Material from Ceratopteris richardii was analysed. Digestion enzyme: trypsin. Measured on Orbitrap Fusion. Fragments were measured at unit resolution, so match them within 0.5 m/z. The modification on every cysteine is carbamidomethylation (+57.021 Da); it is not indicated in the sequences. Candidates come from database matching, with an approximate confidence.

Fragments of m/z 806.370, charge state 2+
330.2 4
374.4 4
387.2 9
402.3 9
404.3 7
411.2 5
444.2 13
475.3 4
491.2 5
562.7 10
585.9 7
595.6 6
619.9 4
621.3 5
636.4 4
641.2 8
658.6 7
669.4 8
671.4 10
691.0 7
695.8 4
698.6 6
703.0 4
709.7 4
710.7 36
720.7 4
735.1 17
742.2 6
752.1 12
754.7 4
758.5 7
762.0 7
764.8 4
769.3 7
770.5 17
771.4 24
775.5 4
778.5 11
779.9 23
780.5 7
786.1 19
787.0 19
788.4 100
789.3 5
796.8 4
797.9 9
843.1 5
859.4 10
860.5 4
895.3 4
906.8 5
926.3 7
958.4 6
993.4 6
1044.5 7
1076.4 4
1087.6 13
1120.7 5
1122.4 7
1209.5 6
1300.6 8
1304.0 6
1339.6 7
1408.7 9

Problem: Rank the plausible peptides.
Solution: EEQSFNAAVM(ox)SPTGK
Assignment confidence: secure

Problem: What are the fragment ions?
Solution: {"387.2": "b3", "402.3": "y4", "621.3": "b5", "636.4": "y6", "735.1": "b6 or y7", "788.4": "b7-H2O", "859.4": "b8-H2O", "958.4": "b9-H2O", "1408.7": "b13"}

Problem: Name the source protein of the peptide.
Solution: 3-hydroxyacyl-CoA dehydrogenase (KP509_04G080700, A0A8T2V124), residues 263 to 277.

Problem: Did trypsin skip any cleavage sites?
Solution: Zero.

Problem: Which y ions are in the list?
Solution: y4 and y6.

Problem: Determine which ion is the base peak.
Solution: Assignment for m/z 788.4: b7-H2O, i.e. the first 7 residues (EEQSFNA), charge 1+ after loss of water.